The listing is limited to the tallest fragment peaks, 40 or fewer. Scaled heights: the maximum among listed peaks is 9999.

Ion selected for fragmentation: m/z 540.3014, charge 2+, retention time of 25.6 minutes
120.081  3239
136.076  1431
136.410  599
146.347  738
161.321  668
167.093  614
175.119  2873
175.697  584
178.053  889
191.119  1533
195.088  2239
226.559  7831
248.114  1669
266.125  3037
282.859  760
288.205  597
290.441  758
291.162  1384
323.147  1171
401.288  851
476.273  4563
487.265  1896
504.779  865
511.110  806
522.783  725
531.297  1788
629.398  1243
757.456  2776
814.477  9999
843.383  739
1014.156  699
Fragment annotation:
175.119,y1
288.205,y2
401.288,y3
629.398,y5
757.456,y6
814.477,y7
476.273,y8^2
504.779,y9^2
266.125,b3
323.147,b4
248.114,b3-H2O
531.297,p-H2O^2
167.093,internal-GH-CO
195.088,internal-GH
Putative peptide: AGHGQEVLIR 99%
Formula: C46H78N16O14 | Calculated mass: 1078.5883 Da | Mass error: -0.1 ppm | Bond coverage: 8 of 9 | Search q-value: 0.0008 | Protein match: Myoglobin (MB, P68082) | Position in protein: 23-32 | Organism: Equus caballus | Observed mass: 1078.588 Da | Specificity: one end was not made by the enzyme | Stretches of unproven order: E6-V7

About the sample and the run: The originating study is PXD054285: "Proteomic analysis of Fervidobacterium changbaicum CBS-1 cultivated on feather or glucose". organism=Fervidobacterium changbaicum. Experimental condition: strain: CBS-1; genome: CP026721. Proteins were digested with trypsin. The mass spectrometer was Orbitrap Exploris 480.